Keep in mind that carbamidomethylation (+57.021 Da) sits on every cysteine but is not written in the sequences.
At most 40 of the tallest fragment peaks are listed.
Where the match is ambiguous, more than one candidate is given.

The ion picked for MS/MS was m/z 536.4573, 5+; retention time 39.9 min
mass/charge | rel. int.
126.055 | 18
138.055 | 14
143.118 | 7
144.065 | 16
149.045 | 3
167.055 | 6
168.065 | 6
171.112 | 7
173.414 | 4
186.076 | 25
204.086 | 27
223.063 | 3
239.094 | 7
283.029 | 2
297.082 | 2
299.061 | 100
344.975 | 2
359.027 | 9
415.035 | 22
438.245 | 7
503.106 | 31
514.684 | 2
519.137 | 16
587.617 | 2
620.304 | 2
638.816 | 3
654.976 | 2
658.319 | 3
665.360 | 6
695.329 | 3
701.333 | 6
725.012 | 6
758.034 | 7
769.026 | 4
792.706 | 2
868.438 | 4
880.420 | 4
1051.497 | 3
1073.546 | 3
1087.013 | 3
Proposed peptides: unidentified
Measured neutral mass: 2677.250 Da

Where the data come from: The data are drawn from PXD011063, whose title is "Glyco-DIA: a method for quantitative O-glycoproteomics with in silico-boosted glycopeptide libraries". Origin (species): Homo sapiens. Recorded for this sample: material: cells; extract: tryptic digest, VVA lectin enrichment (Tn glycopeptides). The protease used was trypsin. The mass spectrometer used was Orbitrap Fusion, with HCD as the fragmentation method.